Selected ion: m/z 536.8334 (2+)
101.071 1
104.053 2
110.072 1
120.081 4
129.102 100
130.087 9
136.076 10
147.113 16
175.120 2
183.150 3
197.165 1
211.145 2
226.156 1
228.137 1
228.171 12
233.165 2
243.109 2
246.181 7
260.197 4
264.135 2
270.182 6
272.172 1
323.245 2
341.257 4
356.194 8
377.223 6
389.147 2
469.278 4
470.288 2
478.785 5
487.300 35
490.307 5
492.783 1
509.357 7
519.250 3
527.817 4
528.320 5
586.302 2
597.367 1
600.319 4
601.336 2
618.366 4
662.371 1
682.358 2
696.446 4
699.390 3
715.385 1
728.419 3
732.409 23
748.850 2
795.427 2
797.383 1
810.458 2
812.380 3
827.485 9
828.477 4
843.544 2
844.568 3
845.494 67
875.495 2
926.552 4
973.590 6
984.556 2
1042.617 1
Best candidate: VKLNQLMVK [very high]
Intensity explained: 79%
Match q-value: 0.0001
Protein match: CDC48 cell division cycle protein family member (MMP0176, Q6M0U2)
Protein positions: 419-427
Protein's organism: Methanococcus maripaludis
Neutral mass: 1071.652 Da
Residues the ladder does not order: none
Peak assignments: imm. Q = 101.07, imm. M = 104.05, y1-H2O+ = 129.10, y1-NH3+ = 130.09, y1+ = 147.11, b2-NH3+ = 211.15, LN internal = 228.14, b2+ = 228.17, NQ internal = 243.11, y2+ = 246.18, b3-H2O+ = 323.25, b3+ = 341.26, LNQ internal = 356.19, y3+ = 377.22, LNQL internal = 469.28, y8-NH3++ = 478.79, y8++ = 487.30, y4+ = 490.31, precursor-NH3++ = 528.32, y5-NH3+ = 601.34, y5+ = 618.37, b6+ = 696.45, y6-NH3+ = 715.39, y6+ = 732.41, b7-NH3+ = 810.46, b7+ = 827.49, y7+ = 845.49, b8+ = 926.55, y8+ = 973.59

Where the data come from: The study's record names Nitratidesulfovibrio vulgaris str. Hildenborough and Methanococcus maripaludis S2. Recorded for this sample: treatment: monoculture; material: whole cells; medium: CCMA medium, anaerobic, 37 °C; time: stationary phase. Enzyme: trypsin. Mass spectrometer Orbitrap Exploris 480, fragmentation HCD.